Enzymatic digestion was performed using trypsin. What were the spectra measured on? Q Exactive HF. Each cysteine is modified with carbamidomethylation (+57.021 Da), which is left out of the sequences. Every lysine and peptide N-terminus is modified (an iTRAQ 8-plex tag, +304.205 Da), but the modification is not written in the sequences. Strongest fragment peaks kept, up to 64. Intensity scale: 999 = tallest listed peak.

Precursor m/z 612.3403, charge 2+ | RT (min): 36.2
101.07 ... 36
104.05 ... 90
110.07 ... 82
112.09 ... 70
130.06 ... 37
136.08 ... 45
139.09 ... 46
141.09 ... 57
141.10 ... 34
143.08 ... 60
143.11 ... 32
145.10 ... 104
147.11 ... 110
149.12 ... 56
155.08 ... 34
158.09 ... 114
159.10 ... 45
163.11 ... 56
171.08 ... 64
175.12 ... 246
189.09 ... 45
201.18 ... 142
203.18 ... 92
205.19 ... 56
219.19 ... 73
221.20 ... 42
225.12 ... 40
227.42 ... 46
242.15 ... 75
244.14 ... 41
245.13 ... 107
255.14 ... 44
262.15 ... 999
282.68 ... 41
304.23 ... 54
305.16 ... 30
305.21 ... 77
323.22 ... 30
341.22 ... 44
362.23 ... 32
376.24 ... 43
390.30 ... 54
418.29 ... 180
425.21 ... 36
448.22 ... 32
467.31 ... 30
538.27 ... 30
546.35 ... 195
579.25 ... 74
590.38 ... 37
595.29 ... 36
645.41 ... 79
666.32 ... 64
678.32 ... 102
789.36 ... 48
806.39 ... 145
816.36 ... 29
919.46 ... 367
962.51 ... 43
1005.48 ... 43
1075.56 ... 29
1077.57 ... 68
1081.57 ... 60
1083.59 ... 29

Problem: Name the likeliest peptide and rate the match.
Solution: LQVMAN[+0.9840]SR (near certain)

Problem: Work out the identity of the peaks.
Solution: y2 262.15, y1 175.12, b2 546.35, b1 418.29, y7 806.39, y1-NH3 158.09, y2-NH3 245.13, y6 678.32, imm(M) 104.05, b3 645.41, y5 579.25, imm(R-NH3) 112.09, a1 390.30, y7-NH3 789.36, y2-H2O 244.14, imm(Q) 101.07, y4 448.22